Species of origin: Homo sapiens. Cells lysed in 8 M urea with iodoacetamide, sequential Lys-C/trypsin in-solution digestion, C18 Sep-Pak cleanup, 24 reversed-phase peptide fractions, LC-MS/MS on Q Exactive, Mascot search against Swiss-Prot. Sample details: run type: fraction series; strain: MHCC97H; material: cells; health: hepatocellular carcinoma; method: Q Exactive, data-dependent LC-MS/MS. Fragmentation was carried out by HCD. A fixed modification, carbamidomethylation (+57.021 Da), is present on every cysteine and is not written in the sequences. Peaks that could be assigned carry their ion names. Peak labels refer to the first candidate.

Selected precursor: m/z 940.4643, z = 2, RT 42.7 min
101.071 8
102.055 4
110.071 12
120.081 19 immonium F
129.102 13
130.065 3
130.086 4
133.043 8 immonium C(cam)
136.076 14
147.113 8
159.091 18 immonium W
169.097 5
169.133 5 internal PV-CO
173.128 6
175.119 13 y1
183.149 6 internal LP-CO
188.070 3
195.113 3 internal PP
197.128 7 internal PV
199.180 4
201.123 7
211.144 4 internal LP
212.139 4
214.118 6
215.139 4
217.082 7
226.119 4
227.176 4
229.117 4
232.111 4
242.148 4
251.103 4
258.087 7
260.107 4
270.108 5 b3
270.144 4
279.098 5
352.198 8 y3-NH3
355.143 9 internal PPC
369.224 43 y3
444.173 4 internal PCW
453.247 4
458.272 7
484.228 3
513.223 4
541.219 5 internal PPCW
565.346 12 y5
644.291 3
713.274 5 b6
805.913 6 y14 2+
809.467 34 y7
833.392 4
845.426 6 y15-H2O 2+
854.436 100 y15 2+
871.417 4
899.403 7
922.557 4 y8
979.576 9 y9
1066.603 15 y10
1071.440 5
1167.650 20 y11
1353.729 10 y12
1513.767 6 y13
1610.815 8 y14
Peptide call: GDPPCWTSGLPFPVPPR (prob. 99%)
Matched intensity: 66%
Source protein: Nuclear receptor corepressor 2 (NCOR2, Q9Y618)
Organism: Homo sapiens
Measured neutral mass: 1878.914 Da